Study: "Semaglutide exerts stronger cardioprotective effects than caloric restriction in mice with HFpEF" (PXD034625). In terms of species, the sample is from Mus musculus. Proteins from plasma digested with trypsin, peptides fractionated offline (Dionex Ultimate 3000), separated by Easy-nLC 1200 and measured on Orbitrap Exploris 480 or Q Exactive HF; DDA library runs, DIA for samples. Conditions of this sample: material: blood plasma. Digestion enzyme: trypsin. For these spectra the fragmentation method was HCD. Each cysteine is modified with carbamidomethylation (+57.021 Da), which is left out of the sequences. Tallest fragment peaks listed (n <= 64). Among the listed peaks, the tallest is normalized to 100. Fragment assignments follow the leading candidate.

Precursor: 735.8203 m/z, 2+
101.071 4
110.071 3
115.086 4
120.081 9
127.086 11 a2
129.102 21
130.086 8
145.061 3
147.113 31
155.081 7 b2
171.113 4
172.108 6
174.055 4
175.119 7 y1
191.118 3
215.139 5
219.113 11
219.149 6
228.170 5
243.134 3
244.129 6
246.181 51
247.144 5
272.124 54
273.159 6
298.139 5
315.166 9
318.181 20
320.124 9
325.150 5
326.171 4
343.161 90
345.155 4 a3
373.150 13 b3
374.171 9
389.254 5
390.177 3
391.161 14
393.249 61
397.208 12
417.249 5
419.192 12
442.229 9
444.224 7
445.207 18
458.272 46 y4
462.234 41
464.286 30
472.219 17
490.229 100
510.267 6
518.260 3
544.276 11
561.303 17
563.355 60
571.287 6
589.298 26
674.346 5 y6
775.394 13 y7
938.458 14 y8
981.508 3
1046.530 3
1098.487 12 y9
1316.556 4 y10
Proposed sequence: GPW[+31.9898]CYTTDPSVR - 40%